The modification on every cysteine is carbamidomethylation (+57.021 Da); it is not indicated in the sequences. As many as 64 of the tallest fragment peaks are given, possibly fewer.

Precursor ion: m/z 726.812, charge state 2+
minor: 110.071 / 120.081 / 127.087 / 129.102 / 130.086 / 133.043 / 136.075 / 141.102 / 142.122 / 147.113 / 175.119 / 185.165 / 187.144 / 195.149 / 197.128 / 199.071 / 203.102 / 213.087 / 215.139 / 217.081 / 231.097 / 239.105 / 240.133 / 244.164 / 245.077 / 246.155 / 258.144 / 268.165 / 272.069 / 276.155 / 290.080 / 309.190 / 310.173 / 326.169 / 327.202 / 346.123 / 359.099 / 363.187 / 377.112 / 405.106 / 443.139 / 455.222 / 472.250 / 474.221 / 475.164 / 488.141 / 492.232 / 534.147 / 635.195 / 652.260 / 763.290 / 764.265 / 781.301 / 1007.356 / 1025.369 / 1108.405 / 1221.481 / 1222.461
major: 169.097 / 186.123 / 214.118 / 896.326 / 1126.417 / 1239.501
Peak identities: 147.113 y1 +K | 276.155 y2 +E | 363.187 y3 +S | 492.232 y4 +E | 652.260 y5 +C | 781.301 y6 +E | 896.326 y7 +D | 1025.369 y8 +E | 1126.417 y9 +T | 1239.501 y10 +I | 214.118 b2 +NV | 327.202 b3 +I | 129.102 y1-18 | 130.086 y1-17 | 258.144 y2-18 | 474.221 y4-18 | 763.290 y6-18 | 1007.356 y8-18 | 1108.405 y9-18 | 1221.481 y10-18 | 309.190 b3-18 | 310.173 b3-17 | 186.123 a2 | 187.144 int IT-28 | 197.128 int IT-18 | 199.071 int ES-18 | 203.102 int TE-28 | 213.087 int TE-18 | 215.139 int IT | 217.081 int ES | 231.097 int TE | 245.077 int ED | 272.069 int EC-18 | 290.080 int EC | 346.123 int TED | 359.099 int CES-18 | 377.112 int CES | 405.106 int DEC | 475.164 int TEDE | 534.147 int EDEC | 133.043 immonium C(cam)
Leading candidate: NVITEDECESEK (0.99)
Modified residues: only the fixed ones; Chemical formula: C57H93N15O27S; Monoisotopic mass: 1451.6086 Da; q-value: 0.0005; Precursor neutral mass: 1451.609 Da; Order taken from the database: N1-V2

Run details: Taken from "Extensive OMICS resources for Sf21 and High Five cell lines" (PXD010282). Organisms in this study: Spodoptera frugiperda and Trichoplusia ni. Sample conditions: strain: Sf21; material: cells; extract: tryptic peptides, high pH reversed-phase prefractionated; method: MaxQuant Andromeda peak list, HCD FTMS. Proteolytic enzyme: trypsin. Fragment peaks have been charge-reduced to 1+ wherever their charge could be determined.